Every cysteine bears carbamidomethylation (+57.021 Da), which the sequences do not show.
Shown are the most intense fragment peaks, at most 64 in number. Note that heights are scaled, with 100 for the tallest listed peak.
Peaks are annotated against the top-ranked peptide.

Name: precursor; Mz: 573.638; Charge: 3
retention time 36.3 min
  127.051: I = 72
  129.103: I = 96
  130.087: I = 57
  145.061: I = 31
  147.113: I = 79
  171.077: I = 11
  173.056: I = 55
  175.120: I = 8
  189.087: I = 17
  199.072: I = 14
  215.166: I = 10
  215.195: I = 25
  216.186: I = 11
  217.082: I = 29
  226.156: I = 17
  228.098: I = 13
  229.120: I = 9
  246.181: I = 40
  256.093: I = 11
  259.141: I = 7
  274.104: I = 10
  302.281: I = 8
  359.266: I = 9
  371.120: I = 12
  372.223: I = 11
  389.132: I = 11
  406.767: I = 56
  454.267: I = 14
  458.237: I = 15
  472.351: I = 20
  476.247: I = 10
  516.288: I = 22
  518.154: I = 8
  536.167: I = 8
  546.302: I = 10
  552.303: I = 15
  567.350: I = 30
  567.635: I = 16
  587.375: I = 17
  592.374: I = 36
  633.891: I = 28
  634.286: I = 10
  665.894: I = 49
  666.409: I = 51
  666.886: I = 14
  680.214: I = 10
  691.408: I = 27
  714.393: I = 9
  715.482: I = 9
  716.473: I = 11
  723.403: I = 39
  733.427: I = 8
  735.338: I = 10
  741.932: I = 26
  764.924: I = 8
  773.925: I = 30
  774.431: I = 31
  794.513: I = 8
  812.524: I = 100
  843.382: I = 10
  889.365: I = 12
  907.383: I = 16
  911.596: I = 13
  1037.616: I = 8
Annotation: y1 at 147.113; y2 at 246.181; y3 at 359.266; y4 at 472.351; y5 at 587.375; y7 at 812.524; y7^2 at 406.767; y8 at 911.596; y11^2 at 592.374; y12^2 at 665.894; y13^2 at 723.403; y14^2 at 773.925; y14^3 at 516.288; b2 at 173.056; b3 at 274.104; b4 at 389.132; b5 at 536.167; b7 at 680.214; b9 at 907.383; y1-H2O at 129.103; y1-NH3 at 130.087; y7-H2O at 794.513; y12-CH4SO^2 at 633.891; y13-CH4SO^2 at 691.408; y13-H2O^2 at 714.393; y14-CH4SO^2 at 741.932; y14-H2O^2 at 764.924; b3-H2O at 256.093; b4-H2O at 371.120; b5-H2O at 518.154; b9-CH4SO at 843.382; b9-H2O at 889.365; a2 at 145.061; precursor-CH4SO^3 at 552.303; precursor-H2O^3 at 567.635; internal DT-CO at 189.087; internal DT-H2O at 199.072; internal DT at 217.082; internal PK at 226.156; internal DI at 229.120; internal GSKV at 372.223; internal PKDI at 454.267; internal PKDIL at 567.350; y14^2 isotope at 774.431
Candidate peptides:
1. GDTDM[Oxidation]GSKVPKDILVK | 0.99
Formula: C73H127N19O26S | Bonds covered: 12 of 15 | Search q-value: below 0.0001 | Precursor neutral mass: 1717.892 Da

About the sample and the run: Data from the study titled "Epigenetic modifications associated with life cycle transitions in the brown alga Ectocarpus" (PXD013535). This sample is of Ectocarpus siliculosus origin. Conditions of this sample: strain: Ec32; material: histones from isolated nuclei; extract: acid-extracted histones, SDS-PAGE gel band, protease digest. Digestion of the proteins employed trypsin. Instrument: Q Exactive HF-X, HCD.